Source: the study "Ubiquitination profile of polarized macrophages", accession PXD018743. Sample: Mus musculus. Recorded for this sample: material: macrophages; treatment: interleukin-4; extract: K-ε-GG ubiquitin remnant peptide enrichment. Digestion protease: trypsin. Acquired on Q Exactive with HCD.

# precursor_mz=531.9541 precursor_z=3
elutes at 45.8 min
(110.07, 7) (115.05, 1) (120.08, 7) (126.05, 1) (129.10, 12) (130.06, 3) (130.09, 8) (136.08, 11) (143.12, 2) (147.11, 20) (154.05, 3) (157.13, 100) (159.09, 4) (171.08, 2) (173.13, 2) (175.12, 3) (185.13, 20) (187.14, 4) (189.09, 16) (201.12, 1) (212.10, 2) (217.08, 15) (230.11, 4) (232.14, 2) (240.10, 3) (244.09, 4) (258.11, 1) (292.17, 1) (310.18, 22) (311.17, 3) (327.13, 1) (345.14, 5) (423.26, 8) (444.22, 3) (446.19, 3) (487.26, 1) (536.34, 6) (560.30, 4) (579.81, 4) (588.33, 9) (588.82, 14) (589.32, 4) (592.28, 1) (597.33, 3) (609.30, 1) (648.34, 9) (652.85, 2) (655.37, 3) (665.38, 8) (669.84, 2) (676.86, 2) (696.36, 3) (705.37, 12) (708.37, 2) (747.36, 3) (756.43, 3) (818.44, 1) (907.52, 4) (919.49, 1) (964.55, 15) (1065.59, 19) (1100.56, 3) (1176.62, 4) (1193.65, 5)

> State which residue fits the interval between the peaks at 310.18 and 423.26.
The residue matching the gap of 113.08 is leucine or isoleucine (L/I), residue mass 113.08.

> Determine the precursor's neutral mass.
1592.840 Da, which is the difference m/z − 1.00728 multiplied by 3.

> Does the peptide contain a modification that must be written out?
Yes, report a diglycine remnant of ubiquitin on K8.

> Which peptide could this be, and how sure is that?
1. AISEQTGK[GG]ELLYK (prob. 99%)

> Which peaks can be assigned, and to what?
a2 = 157.13; y2 = 310.18; y1 = 147.11; b2 = 185.13; y8 = 1065.59; SE-CO internal = 189.09; SE internal = 217.08; y7 = 964.55; y9-NH3++ = 588.82; y1-H2O = 129.10; y11++ = 705.37; Y immonium = 136.08; y9-H2O++ = 588.33; y5 = 665.38; y1-NH3 = 130.09; y3 = 423.26; y4 = 536.34; y9 = 1193.65; SEQ internal = 345.14; y9-NH3 = 1176.62; y6 = 907.52; QT internal = 230.11; EQ-H2O internal = 240.10; SEQT internal = 446.19; y11-H2O++ = 696.36; y9++ = 597.33; y10-H2O++ = 652.85; IS-CO internal = 173.13; QT-H2O internal = 212.10; IS internal = 201.12; SEQ-H2O internal = 327.13; y2-H2O = 292.17; EQ internal = 258.11

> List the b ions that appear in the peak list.
b2.

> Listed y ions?
y1, y2, y3, y4, y5, y6, y7, y8, y9 and y11.